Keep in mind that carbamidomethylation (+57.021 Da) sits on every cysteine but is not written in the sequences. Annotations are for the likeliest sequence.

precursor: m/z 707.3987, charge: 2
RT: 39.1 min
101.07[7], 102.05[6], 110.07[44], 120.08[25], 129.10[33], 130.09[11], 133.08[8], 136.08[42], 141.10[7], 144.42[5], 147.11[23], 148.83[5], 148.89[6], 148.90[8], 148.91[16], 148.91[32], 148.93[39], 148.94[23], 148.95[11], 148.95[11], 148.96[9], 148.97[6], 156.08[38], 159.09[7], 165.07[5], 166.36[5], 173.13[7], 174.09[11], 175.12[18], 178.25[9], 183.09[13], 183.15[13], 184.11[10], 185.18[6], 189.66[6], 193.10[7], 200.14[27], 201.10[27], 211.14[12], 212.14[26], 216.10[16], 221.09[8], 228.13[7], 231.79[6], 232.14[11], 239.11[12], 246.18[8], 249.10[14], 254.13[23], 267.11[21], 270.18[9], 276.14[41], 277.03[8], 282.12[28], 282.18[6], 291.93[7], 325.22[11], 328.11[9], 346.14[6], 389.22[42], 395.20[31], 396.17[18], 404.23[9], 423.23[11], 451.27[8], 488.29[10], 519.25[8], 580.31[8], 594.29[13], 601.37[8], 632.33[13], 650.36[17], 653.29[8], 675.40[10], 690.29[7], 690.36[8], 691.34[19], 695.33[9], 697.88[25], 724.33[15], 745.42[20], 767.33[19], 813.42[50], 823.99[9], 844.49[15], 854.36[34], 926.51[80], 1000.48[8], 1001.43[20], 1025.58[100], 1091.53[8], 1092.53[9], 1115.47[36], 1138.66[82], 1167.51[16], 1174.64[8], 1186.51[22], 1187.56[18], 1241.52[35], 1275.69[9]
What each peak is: y1+ = 175.12 | y3+ = 423.23 | y5+ = 650.36 | y6+ = 813.42 | y7+ = 926.51 | y8+ = 1025.58 | y9+ = 1138.66 | b2+ = 276.14 | b3+ = 389.22 | b4+ = 488.29 | b5+ = 601.37 | b2-CH4SO+ = 212.14 | b3-CH4SO+ = 325.22 | parent-CH4SO++ = 675.40 | immonium Q = 101.07 | immonium F = 120.08 | immonium Y = 136.08
Best candidate: M(ox)KLVIYQVFTR (0.99)
PTMs: oxidation on M1 | Precursor error: -1.5 ppm | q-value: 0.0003 | Observed mass: 1412.783 Da | Stretches of unproven order: M1-K2, Q7-V8, F9-T10

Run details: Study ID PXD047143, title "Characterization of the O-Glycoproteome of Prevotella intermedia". Sample organism: Prevotella intermedia ATCC 25611 = DSM 20706. The proteins were cleaved with trypsin. The spectra were recorded on Orbitrap Fusion Lumos.